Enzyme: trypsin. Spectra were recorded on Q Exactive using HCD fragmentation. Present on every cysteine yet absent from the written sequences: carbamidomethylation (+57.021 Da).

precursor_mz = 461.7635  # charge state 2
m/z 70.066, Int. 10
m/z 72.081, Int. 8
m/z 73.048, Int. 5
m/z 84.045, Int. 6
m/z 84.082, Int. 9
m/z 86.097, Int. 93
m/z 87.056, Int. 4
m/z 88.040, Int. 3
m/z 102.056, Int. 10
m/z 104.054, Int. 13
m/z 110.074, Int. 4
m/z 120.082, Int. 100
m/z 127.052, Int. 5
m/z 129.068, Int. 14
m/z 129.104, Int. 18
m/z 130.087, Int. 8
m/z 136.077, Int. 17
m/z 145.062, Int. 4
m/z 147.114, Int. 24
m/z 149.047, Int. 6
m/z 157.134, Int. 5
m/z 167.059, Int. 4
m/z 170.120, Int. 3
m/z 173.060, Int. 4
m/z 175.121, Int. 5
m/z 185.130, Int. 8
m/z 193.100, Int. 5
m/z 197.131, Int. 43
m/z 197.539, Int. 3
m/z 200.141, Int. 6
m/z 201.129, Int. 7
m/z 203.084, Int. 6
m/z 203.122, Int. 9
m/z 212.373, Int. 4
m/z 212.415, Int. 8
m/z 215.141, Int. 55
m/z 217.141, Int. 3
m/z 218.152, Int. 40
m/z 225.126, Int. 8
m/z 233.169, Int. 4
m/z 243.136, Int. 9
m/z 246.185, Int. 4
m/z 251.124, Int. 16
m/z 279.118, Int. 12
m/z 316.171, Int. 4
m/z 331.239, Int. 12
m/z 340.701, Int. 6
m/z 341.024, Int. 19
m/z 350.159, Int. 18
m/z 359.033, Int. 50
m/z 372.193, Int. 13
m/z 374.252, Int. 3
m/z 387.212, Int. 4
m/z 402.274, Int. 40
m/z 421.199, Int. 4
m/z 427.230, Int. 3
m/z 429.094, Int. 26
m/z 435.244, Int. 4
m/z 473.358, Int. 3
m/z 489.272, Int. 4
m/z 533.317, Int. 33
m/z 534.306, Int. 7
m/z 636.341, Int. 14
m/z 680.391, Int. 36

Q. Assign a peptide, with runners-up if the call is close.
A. EIFMAIAK
How sure: almost certain, 99%

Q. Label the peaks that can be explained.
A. imm(E-H2O) = 84.05, imm(K-NH3) = 84.08, imm(L/I) = 86.10, a1 = 102.06, imm(M) = 104.05, imm(F) = 120.08, y1-H2O = 129.10, y1-NH3 = 130.09, y1 = 147.11, int(AI-CO) = 157.13, int(AI) = 185.13, y2-H2O = 200.14, y2-NH3 = 201.13, a2 = 215.14, y2 = 218.15, b2-H2O = 225.13, b2 = 243.14, int(FM-CO) = 251.12, int(FM) = 279.12, int(MAI) = 316.17, y3 = 331.24, y6²⁺ = 340.70, int(FMA) = 350.16, b3-H2O = 372.19, int(MAIA) = 387.21, y4 = 402.27, y5 = 533.32, y6 = 680.39

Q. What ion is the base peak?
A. That's imm(F) at m/z 120.082, in other words the immonium ion of phenylalanine.

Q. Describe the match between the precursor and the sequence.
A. Error +14.2 ppm vs. calculated m/z 461.7570.

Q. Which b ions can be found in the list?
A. b2.

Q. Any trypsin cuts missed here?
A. Count: 0.